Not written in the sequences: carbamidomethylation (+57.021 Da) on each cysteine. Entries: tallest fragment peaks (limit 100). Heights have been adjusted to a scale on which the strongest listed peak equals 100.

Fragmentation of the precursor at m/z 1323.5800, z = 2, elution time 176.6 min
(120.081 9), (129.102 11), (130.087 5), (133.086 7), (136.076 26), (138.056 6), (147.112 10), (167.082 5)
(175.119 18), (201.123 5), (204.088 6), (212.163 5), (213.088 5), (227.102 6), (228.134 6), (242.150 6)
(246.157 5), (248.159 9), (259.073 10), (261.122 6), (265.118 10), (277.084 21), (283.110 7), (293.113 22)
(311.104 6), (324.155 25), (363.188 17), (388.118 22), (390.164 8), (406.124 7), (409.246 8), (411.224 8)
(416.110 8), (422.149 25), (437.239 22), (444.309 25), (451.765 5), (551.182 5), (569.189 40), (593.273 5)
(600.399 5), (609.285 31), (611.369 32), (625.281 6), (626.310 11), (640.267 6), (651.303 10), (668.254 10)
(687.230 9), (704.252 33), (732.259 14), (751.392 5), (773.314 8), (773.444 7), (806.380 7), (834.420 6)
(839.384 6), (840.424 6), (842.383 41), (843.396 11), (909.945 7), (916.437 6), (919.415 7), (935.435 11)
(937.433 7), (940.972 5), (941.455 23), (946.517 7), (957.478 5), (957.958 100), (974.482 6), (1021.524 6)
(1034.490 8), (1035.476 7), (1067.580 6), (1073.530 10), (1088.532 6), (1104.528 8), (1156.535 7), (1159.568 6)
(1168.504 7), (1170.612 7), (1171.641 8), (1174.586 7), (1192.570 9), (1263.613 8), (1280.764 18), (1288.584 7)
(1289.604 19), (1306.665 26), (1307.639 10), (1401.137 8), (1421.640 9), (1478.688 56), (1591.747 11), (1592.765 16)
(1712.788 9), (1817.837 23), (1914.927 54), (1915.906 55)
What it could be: {"YEEM[Oxidation]YPPEIGDFAFVTDNTYTK": "99%"}
Elemental formula: C121H168N24O41S
Calculated mass: 2645.1520 Da
Precursor mass error: -2.5 ppm
Explained intensity: 55%
Bonds covered: 16 of 21
Protein: G2/mitotic-specific cyclin-B1 (CCNB1, P14635)
Organism: Homo sapiens
Measured neutral mass: 2645.145 Da
Residues whose order the peaks leave open: Y1-E2, P7-E8, D11-F12, T16-D17, N18-T19
Peaks accounted for: {"y17++": 957.958, "y13+": 1478.688, "y17+": 1914.927, "y7+": 842.383, "b4+": 569.189, "y5-NH3+": 609.285, "immonium Y": 136.076, "b3+": 422.149, "int PPE": 324.155, "y8+": 941.455, "y16+": 1817.837, "int PPEI": 437.239, "b2+": 293.113, "int EEM[Oxidation]-H2O": 388.118, "int EM[Oxidation]": 277.084, "y11-NH3+": 1289.604, "b5+": 732.259, "y5+": 626.310, "y14+": 1591.747, "y1-H2O+": 129.102, "a2+": 265.118, "b5-CH4SO+": 668.254, "y1+": 147.112, "int EM[Oxidation]-H2O": 259.073, "immonium F": 120.081, "y2+": 248.159, "y12+": 1421.640, "y3+": 411.224, "int M[Oxidation]Y-CO": 283.110, "b9+": 1168.504, "int EEM[Oxidation]": 406.124, "y9+": 1088.532, "y10+": 1159.568, "int YP": 261.122, "int PE": 227.102, "int M[Oxidation]Y": 311.104, "b4-H2O+": 551.182, "int VT": 201.123, "y1-NH3+": 130.087}

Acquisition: Organism: Homo sapiens. Digested with trypsin. The technique used to fragment the peptides was HCD.